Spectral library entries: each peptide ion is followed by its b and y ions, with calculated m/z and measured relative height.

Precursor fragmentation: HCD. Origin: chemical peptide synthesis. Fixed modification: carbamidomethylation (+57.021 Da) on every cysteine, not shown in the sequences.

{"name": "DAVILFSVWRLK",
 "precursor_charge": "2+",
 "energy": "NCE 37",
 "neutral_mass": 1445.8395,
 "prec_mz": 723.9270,
 "ions": [[147.11,7,"y1"],[187.07,50,"b2"],[260.20,2,"y2"],[286.14,100,"b3"],[399.22,23,"b4"],[416.30,6,"y3"],[468.28,3,"y7++"],[512.31,2,"b5"],[524.82,2,"y8++"],[602.38,14,"y4"],[701.45,8,"y5"],[788.48,40,"y6"],[935.55,68,"y7"],[1048.63,54,"y8"],[1161.71,26,"y9"],[1260.78,2,"y10"]]}

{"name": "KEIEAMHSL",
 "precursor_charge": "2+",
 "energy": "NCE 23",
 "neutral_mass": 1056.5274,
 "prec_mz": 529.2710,
 "ions": [[219.13,31,"y2"],[356.19,25,"y3"],[371.23,12,"b3"],[420.21,58,"b7++"],[463.72,100,"b8++"],[558.27,15,"y5"],[687.31,17,"y6"],[702.35,26,"b6"],[800.40,53,"y7"],[839.41,29,"b7"],[929.44,63,"y8"]]}

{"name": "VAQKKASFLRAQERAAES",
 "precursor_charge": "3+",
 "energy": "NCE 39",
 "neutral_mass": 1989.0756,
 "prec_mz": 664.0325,
 "ions": [[106.05,4,"y1"],[171.11,23,"b2"],[299.17,7,"b3"],[509.26,1,"y9++"],[533.27,8,"y5"],[565.80,3,"y10++"],[639.33,7,"y11++"],[662.31,4,"y6"],[682.85,24,"y12++"],[718.37,84,"y13++"],[782.42,100,"y14++"],[790.37,4,"y7"],[846.46,57,"y15++"],[861.41,12,"y8"],[910.49,20,"y16++"],[946.01,10,"y17++"]]}

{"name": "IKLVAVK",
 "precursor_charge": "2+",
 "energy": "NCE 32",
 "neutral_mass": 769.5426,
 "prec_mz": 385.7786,
 "ions": [[147.11,38,"y1"],[242.19,12,"b2"],[246.18,30,"y2"],[317.22,48,"y3"],[329.24,16,"y6++"],[355.27,20,"b3"],[416.29,32,"y4"],[454.34,1,"b4"],[525.38,4,"b5"],[529.37,100,"y5"],[624.44,1,"b6"],[657.47,61,"y6"]]}

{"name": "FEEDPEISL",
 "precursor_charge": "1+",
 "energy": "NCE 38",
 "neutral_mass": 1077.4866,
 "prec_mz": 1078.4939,
 "ions": [[132.10,4,"y1"],[219.13,21,"y2"],[277.12,100,"b2"],[332.22,4,"y3"],[406.16,17,"b3"],[521.19,26,"b4"],[558.31,6,"y5"],[618.24,9,"b5"],[747.28,9,"b6"]]}

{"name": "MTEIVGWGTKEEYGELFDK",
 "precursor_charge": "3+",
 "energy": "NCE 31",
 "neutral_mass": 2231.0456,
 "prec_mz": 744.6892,
 "ions": [[147.11,28,"y1"],[233.10,36,"b2"],[262.14,37,"y2"],[326.17,4,"y5++"],[362.14,43,"b3"],[409.21,31,"y3"],[475.22,15,"b4"],[522.29,21,"y4"],[574.29,4,"b5"],[629.30,9,"y10++"],[651.33,6,"y5"],[679.83,8,"y11++"],[708.36,46,"y6"],[801.38,23,"y13++"],[829.89,100,"y14++"],[871.42,23,"y7"],[879.42,88,"y15++"],[935.96,39,"y16++"],[1000.46,67,"y8"],[1051.01,34,"y18++"],[1129.50,27,"y9"],[1257.60,8,"y10"],[1358.65,8,"y11"],[1415.67,25,"y12"],[1658.77,10,"y14"],[1757.84,4,"y15"]]}